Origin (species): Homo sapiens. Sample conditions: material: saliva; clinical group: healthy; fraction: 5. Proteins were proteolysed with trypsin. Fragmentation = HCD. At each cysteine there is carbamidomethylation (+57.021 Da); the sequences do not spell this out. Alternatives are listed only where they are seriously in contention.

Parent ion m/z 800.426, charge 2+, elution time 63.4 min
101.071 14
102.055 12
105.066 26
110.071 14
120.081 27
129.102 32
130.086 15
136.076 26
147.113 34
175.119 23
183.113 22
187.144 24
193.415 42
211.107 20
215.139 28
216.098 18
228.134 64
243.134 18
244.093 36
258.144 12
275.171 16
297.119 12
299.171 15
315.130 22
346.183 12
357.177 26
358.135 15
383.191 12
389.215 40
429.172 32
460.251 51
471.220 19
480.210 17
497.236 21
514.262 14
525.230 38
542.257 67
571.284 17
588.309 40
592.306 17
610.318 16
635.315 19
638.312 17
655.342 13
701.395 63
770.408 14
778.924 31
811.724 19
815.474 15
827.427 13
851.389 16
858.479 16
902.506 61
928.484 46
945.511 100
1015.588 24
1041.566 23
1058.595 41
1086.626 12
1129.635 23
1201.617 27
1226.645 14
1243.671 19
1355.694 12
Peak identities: 147.113 is y1 +K, 275.171 is y2 +Q, 389.215 is y3 +N, 460.251 is y4 +A, 588.309 is y5 +Q, 701.395 is y6 +L, 858.479 is y7 +R[Deamidated], 945.511 is y8 +S, 1058.595 is y9 +I, 1129.635 is y10 +A, 1243.671 is y11 +N, 228.134 is b2 +LN, 357.177 is b3 +E, 471.220 is b4 +N, 542.257 is b5 +A, 655.342 is b6 +I, 129.102 is y1-18, 130.086 is y1-17, 258.144 is y2-17, 571.284 is y5-17, 928.484 is y8-17, 1041.566 is y9-17, 1226.645 is y11-17, 1355.694 is y12-17, 211.107 is b2-17, 525.230 is b5-17, 638.312 is b6-17, 514.262 is a5, 216.098 is int(NE-28), 244.093 is int(NE), 297.119 is int(ENA-18), 299.171 is int(NAI), 315.130 is int(ENA), 358.135 is int(NEN), 429.172 is int(NENA), 101.071 is Q immonium, 102.055 is E immonium
Candidate peptides:
- LNENAISR[Deamidated]LQANQK (secure)
Mods: citrullination on R8
Formula: C66H114N22O24
Calculated monoisotopic mass: 1598.8376 Da
Share of listed intensity explained: 64%
Backbone bonds with an ion: 12 of 13
From protein: Tripartite motif-containing protein 16 (TRIM16, O95361)
Residues: 189-202